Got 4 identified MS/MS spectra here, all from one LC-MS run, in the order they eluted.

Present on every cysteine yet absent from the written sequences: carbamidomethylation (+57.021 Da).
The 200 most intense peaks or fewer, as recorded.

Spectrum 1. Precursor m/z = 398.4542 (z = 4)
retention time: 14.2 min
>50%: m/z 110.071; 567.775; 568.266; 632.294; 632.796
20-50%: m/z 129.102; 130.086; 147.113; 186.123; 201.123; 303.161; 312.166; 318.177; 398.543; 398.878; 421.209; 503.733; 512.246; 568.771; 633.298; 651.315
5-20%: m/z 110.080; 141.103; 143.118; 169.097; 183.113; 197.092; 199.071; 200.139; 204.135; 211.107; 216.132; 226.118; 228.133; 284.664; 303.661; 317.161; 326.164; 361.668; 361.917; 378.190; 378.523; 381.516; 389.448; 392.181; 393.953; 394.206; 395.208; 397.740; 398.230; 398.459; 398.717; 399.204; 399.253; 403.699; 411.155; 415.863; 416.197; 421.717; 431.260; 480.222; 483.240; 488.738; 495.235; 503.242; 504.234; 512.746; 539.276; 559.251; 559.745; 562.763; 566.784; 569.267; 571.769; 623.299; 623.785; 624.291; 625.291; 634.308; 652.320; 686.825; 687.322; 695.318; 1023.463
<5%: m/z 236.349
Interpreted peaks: 110.071 (H immonium) | 129.102 (y1-H2O) | 130.086 (y1-NH3) | 147.113 (y1) | 201.123 (a2) | 211.107 (b2-H2O) | 216.132 (y4++) | 284.664 (y5++) | 317.161 (b5-H2O++) | 318.177 (y3) | 326.164 (b5++) | 393.953 (p-H2O++++) | 394.206 (p-NH3++++) | 421.209 (y8++) | 431.260 (y4) | 503.242 (b9-H2O++) | 503.733 (b9-NH3++) | 504.234 (b9-NH3++ isotope) | 512.246 (b9++) | 512.746 (b9++ isotope) | 539.276 (y10++) | 571.769 (b10-H2O++) | 651.315 (b5) | 652.320 (b5 isotope)
Best hit: EVREHVGTDHLGNK
Confidence in the match: almost certain
PTMs: none

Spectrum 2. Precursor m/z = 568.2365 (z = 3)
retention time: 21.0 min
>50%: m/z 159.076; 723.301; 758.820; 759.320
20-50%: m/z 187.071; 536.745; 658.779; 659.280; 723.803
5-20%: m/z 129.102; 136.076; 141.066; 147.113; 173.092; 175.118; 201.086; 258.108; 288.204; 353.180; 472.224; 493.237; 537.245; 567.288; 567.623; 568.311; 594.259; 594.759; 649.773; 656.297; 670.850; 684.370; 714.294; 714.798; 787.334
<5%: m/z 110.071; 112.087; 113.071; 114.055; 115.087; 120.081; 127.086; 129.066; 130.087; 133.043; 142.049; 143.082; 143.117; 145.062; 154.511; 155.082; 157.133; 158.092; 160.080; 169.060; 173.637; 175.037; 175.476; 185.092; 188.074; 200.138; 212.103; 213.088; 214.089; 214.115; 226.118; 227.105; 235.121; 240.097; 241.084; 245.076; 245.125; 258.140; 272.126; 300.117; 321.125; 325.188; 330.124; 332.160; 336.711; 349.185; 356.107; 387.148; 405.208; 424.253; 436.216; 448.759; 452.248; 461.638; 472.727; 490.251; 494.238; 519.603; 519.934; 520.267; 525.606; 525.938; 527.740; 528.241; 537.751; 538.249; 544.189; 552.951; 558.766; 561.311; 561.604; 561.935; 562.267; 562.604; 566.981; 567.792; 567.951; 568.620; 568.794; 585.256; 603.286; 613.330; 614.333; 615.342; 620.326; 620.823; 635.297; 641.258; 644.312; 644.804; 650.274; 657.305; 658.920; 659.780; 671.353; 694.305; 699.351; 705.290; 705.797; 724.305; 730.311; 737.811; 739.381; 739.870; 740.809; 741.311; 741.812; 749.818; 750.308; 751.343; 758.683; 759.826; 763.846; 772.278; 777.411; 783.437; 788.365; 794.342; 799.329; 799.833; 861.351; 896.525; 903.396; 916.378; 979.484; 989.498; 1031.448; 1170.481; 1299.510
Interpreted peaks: 112.087 (R-NH3 immonium) | 115.087 (AA-CO internal) | 136.076 (Y immonium) | 143.082 (AA internal) | 145.062 (GS internal) | 158.092 (y1-NH3) | 159.076 (a2) | 160.080 (a2 isotope) | 169.060 (b2-H2O) | 173.092 (AE-CO internal) | 175.118 (y1) | 187.071 (b2) | 188.074 (b2 isotope) | 201.086 (AE internal) | 240.097 (b3-H2O) | 245.076 (ED internal) | 245.125 (y2-NH3) | 258.108 (b3) | 272.126 (AAE internal) | 332.160 (y3-NH3) | 349.185 (y3) | 387.148 (b4) | 436.216 (y4) | 472.224 (y8++) | 472.727 (y8++ isotope) | 493.237 (y5) | 494.238 (y5 isotope) | 527.740 (y9-H2O++) | 528.241 (y9-H2O++ isotope) | 536.745 (y9++) | 537.245 (y9++ isotope) | 537.751 (y9++ 2nd isotope) | 538.249 (y9++ 3rd isotope) | 585.256 (y10-H2O++) | 594.259 (y10++) | 594.759 (y10++ isotope) | 649.773 (y11-H2O++) | 650.274 (y11-H2O++ isotope) | 656.297 (y6) | 657.305 (y6 isotope) | 658.779 (y11++) | 659.280 (y11++ isotope) | 659.780 (y11++ 2nd isotope) | 714.294 (y12-H2O++) | 714.798 (y12-H2O++ isotope) | 723.301 (y12++) | 723.803 (y12++ isotope) | 724.305 (y12++ 2nd isotope) | 749.818 (y13-H2O++) | 750.308 (y13-NH3++) | 758.820 (y13++) | 759.320 (y13++ isotope) | 759.826 (y13++ 2nd isotope) | 787.334 (y7) | 794.342 (y14++) | 1170.481 (y10-NH3) | 1299.510 (y11-NH3)
Best hit: DAAEEDERMYGSSSR
Confidence in the match: almost certain
PTMs: none

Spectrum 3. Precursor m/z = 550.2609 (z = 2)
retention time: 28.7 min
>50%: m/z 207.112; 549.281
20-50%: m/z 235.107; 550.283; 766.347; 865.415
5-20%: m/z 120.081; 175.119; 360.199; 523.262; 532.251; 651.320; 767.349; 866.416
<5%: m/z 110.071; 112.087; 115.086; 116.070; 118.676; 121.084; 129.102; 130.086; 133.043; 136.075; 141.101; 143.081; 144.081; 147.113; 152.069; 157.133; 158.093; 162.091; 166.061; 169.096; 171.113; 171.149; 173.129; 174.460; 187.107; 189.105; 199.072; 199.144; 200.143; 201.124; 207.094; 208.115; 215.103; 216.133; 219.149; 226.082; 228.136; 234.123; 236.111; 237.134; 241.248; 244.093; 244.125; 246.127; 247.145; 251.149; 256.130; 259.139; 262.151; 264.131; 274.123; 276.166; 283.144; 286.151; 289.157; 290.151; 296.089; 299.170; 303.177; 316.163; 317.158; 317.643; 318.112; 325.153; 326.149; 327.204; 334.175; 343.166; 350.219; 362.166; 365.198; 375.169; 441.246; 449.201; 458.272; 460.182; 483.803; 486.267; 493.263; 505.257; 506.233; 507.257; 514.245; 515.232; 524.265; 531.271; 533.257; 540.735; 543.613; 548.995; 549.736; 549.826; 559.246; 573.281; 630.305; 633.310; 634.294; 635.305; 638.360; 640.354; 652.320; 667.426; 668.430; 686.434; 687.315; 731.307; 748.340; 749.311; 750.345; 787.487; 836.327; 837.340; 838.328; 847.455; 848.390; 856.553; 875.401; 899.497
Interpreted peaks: 112.087 (R-NH3 immonium) | 120.081 (F immonium) | 121.084 (F immonium isotope) | 136.075 (Y immonium) | 158.093 (y1-NH3) | 175.119 (y1) | 187.107 (VD-CO internal) | 207.112 (a2) | 208.115 (a2 isotope) | 215.103 (VD internal) | 219.149 (FV-CO internal) | 235.107 (b2) | 236.111 (b2 isotope) | 244.093 (DQ internal) | 247.145 (FV internal) | 286.151 (y2-NH3) | 303.177 (y2) | 316.163 (b3-H2O) | 334.175 (b3) | 360.199 (y3) | 449.201 (b4) | 506.233 (y4-NH3) | 523.262 (y4) | 524.265 (y4 isotope) | 559.246 (b5-H2O) | 634.294 (y5-NH3) | 651.320 (y5) | 652.320 (y5 isotope) | 748.340 (y6-H2O) | 766.347 (y6) | 767.349 (y6 isotope) | 848.390 (y7-NH3) | 865.415 (y7) | 866.416 (y7 isotope)
Best hit: SFVDQYGQR
Confidence in the match: almost certain
PTMs: none

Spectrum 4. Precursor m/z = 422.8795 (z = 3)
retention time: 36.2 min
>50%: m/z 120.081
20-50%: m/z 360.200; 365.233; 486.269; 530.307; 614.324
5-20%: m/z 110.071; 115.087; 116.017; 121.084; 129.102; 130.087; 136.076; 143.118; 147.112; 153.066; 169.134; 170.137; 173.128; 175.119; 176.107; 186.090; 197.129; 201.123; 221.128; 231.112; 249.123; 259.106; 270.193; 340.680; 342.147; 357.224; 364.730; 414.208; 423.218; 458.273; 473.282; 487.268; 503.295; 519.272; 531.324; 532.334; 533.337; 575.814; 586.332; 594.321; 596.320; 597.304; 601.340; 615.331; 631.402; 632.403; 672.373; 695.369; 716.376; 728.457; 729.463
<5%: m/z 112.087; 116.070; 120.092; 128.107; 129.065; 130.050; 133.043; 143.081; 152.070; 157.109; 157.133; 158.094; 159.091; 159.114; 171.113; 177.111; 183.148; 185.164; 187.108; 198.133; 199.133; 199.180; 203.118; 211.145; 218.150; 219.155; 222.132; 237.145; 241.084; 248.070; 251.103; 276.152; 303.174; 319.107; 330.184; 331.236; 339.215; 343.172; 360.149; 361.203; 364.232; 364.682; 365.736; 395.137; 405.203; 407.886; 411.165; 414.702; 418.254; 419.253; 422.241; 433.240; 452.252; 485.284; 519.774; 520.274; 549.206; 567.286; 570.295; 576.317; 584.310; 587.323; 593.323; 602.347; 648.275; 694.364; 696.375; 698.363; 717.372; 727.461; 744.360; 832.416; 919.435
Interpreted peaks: 112.087 (R-NH3 immonium) | 120.081 (F immonium) | 121.084 (F immonium isotope) | 133.043 (C(cam) immonium) | 157.109 (y1-H2O) | 158.094 (y1-NH3) | 173.128 (a2) | 175.119 (y1) | 201.123 (b2) | 237.145 (y4++) | 303.174 (y2) | 319.107 (SCA internal) | 330.184 (b3-H2O) | 343.172 (y3-NH3) | 360.200 (y3) | 361.203 (y3 isotope) | 395.137 (FSC internal) | 473.282 (y4) | 530.307 (y5) | 584.310 (y6-NH3) | 601.340 (y6) | 602.347 (y6 isotope) | 648.275 (b6-H2O) | 672.373 (y7) | 832.416 (y8) | 919.435 (y9)
Best hit: VTFSCAAGLGQR
Confidence in the match: almost certain
PTMs: only the fixed ones

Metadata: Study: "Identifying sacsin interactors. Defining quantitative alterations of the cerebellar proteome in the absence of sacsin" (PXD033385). Species in the dataset: Homo sapiens and Mus musculus. The study asks what sacsin, the protein lost in the neurodegenerative ataxia ARSACS, does in neurons. Endogenous sacsin was immunoprecipitated from SH-SY5Y cells differentiated into neurons, with SACS knockout cells as the negative control, to find its interactors. Label-free proteomics compared cerebella of 5-month-old Sacs knockout and wild-type mice (3 each, each injected twice). Sample conditions: strain: C57BL/6; material: cerebellum; genotype: wild type; extract: whole tissue lysate (8 M urea); method: Orbitrap Exploris 480. Cleaved with trypsin. Fragment ions were generated by HCD.